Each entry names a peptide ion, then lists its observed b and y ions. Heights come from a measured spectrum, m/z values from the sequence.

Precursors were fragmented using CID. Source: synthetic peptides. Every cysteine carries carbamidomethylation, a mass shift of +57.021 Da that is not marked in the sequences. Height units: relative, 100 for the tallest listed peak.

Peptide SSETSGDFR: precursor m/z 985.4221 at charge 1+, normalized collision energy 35
• (304.11,2) b3
• (322.19,100) y2
• (494.24,3) y4
• (581.27,5) y5
• (664.24,6) b7
• (682.32,51) y6
• (811.31,5) b8
• (898.39,3) y8

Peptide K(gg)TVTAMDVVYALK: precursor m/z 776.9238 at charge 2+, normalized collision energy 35
• (260.20,4) y2
• (331.23,9) y3
• (344.19,16) b2
• (373.70,2) b6++
• (404.23,2) y7++
• (443.26,35) b3
• (469.75,2) y8++
• (480.74,3) b8++
• (494.30,21) y4
• (505.27,4) y9++
• (530.28,4) b9++
• (544.31,16) b4
• (555.80,3) y10++
• (593.37,15) y5
• (605.33,4) y11++
• (611.81,5) b10++
• (615.35,25) b5
• (647.33,8) b11++
• (655.85,3) y12++
• (692.43,20) y6
• (703.87,6) b12++
• (746.39,23) b6
• (807.46,22) y7
• (861.41,9) b7
• (938.50,50) y8
• (960.48,10) b8
• (1009.54,51) y9
• (1059.55,17) b9
• (1110.59,100) y10
• (1209.65,76) y11
• (1222.61,6) b10
• (1293.65,10) b11
• (1310.70,12) y12
• (1406.73,8) b12

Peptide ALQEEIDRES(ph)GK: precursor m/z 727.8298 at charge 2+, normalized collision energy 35
• (204.13,2) y2
• (313.19,15) b3
• (371.13,36) y3
• (386.16,3) y6++
• (442.23,15) b4
• (442.70,8) y7++
• (478.25,3) b8++
• (500.18,14) y4
• (507.22,3) y8++
• (542.77,4) b9++
• (571.27,41) b5
• (571.74,13) y9++
• (626.27,3) b10++
• (635.77,12) y10++
• (656.28,88) y5
• (684.36,54) b6
• (692.31,10) y11++
• (771.30,29) y6
• (799.38,100) b7
• (884.39,24) y7
• (955.48,37) b8
• (1013.43,17) y8
• (1084.53,68) b9
• (1142.47,9) y9
• (1251.53,3) b10
• (1308.55,3) b11

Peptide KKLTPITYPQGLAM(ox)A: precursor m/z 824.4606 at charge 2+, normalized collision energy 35
• (237.09,2) y2
• (257.20,1) b2
• (308.13,4) y3
• (370.28,7) b3
• (471.33,19) b4
• (478.23,8) y5
• (568.38,2) b5
• (585.85,1) b10++
• (606.29,6) y6
• (614.36,4) b11++
• (670.90,7) b12++
• (681.47,17) b6
• (703.34,100) y7
• (706.42,42) b13++
• (760.41,2) y14++
• (779.94,49) b14++
• (782.51,27) b7
• (866.41,30) y8
• (945.58,74) b8
• (967.46,13) y9
• (1042.63,4) b9
• (1170.69,12) b10
• (1177.59,41) y11
• (1227.71,2) b11
• (1278.64,8) y12
• (1340.79,26) b12
• (1411.83,13) b13